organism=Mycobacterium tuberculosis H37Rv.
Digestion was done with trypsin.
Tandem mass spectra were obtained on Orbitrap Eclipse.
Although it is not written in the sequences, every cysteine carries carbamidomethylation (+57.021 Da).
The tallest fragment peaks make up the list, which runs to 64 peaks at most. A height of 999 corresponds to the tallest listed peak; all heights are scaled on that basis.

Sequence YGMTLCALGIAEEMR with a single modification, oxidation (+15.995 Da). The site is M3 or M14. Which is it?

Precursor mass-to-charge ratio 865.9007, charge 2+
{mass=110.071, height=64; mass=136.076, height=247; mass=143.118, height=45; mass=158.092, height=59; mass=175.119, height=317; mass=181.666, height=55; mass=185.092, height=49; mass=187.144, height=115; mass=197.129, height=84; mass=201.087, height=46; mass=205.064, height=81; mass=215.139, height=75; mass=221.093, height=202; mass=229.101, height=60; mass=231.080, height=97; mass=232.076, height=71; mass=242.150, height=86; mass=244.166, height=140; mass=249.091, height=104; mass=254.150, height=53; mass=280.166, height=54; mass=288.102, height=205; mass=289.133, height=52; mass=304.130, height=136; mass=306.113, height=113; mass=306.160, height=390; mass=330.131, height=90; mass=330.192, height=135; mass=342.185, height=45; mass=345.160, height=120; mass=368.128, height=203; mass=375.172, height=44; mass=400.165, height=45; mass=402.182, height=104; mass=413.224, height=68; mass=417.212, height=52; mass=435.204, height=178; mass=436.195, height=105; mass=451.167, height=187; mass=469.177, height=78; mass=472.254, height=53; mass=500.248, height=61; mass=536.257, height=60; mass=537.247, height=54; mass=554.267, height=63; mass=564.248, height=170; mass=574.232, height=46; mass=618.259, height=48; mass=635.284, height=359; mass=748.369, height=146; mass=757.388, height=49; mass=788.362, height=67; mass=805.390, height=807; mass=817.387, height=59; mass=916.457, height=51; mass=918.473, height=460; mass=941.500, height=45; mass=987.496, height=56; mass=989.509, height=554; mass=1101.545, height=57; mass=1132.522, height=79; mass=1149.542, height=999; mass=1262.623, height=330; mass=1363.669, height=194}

Fits M3, not M14: y7+ at 805.390, y9+ at 989.509 and y10+ at 1149.542. Site = M3; peptide = YGM[Oxidation]TLCALGIAEEMR.

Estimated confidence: very high, 99%
Fragment ions: 136.076 [Y immonium], 158.092 [y1-NH3+], 175.119 [y1+], 187.144 [int. TL-CO], 197.129 [int. TL-H2O], 201.087 [int. AE], 205.064 [int. GM[Oxidation]], 215.139 [int. TL], 221.093 [b2+], 231.080 [int. M[Oxidation]T-H2O], 232.076 [int. CA], 242.150 [int. ALG], 249.091 [int. M[Oxidation]T], 288.102 [int. GM[Oxidation]T-H2O], 289.133 [y2-NH3+], 304.130 [b3-CH4SO+], 306.113 [int. GM[Oxidation]T], 306.160 [y2+], 330.131 [int. AEE], 345.160 [int. LCA], 368.128 [b3+], 375.172 [int. TLC], 402.182 [int. CALG], 435.204 [y3+], 451.167 [b4-H2O+], 469.177 [b4+], 564.248 [y4+], 618.259 [y5-NH3+], 635.284 [y5+], 748.369 [y6+], 788.362 [y7-NH3+], 805.390 [y7+], 918.473 [y8+], 989.509 [y9+], 1132.522 [y10-NH3+], 1149.542 [y10+], 1262.623 [y11+], 1363.669 [y12+]